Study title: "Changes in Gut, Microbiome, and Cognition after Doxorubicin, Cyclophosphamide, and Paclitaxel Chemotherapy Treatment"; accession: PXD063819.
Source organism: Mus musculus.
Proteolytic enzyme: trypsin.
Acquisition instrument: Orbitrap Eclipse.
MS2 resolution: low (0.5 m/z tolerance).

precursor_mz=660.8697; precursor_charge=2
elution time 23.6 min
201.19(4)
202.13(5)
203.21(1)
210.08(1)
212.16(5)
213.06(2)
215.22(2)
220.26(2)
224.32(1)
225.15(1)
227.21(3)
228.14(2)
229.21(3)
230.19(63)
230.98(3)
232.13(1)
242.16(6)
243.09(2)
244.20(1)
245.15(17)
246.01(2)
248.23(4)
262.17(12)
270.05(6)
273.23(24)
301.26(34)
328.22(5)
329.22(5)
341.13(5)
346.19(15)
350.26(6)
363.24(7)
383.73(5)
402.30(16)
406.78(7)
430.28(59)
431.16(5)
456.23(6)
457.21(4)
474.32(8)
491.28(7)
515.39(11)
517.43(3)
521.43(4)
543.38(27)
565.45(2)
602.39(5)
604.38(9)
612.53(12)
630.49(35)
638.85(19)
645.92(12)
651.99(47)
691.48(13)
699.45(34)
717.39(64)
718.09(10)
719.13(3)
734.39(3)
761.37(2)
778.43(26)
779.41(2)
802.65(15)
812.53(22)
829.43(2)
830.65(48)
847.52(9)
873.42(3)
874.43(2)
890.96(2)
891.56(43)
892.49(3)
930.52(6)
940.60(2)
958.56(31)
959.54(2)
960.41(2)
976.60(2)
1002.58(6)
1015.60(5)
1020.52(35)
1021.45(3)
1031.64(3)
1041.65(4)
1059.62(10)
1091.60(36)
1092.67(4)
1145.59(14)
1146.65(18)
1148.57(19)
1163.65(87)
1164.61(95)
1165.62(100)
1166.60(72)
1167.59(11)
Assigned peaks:
m/z 262.17: y(2) +SR
m/z 363.24: y(3) +T
m/z 491.28: y(4) +Q
m/z 604.38: y(5) +L
m/z 691.48: y(6) +S
m/z 778.43: y(7) +S
m/z 891.56: y(8) +L
m/z 1020.52: y(9) +E
m/z 301.26: b(1) +[+229.1629]-A
m/z 430.28: b(2) +E
m/z 543.38: b(3) +L
m/z 630.49: b(4) +S
m/z 717.39: b(5) +S
m/z 830.65: b(6) +L
m/z 958.56: b(7) +Q
m/z 1059.62: b(8) +T
m/z 1146.65: b(9) +S
m/z 245.15: y(2)-NH3
m/z 474.32: y(4)-NH3
m/z 761.37: y(7)-NH3
m/z 873.42: y(8)-H2O
m/z 1002.58: y(9)-H2O
m/z 612.53: b(4)-H2O
m/z 699.45: b(5)-H2O
m/z 812.53: b(6)-H2O
m/z 940.60: b(7)-H2O
m/z 1041.65: b(8)-H2O
m/z 273.23: a(1)
m/z 402.30: a(2)
m/z 515.39: a(3)
m/z 602.39: a(4)
m/z 1031.64: a(8)
m/z 346.19: y(3)-NH3 or y(6)++
m/z 651.99: prec-H2O++
m/z 431.16: b(2) iso1
m/z 779.41: y(7) iso1
m/z 892.49: y(8) iso1
m/z 959.54: b(7) iso1
m/z 1021.45: y(9) iso1
Likeliest peptide: [+229.1629]-AELSSLQTSR
Confidence: very high
Modifications: a TMT 6/10/11-plex tag on the N-terminus; Molecular formula: C52[13C]4H98N15[15N]O20; Backbone bonds with an ion: 9 of 9; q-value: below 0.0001; From protein: Myosin-14 (Myh14, Q6URW6); Protein's organism: Mus musculus; Measured neutral mass: 1319.725 Da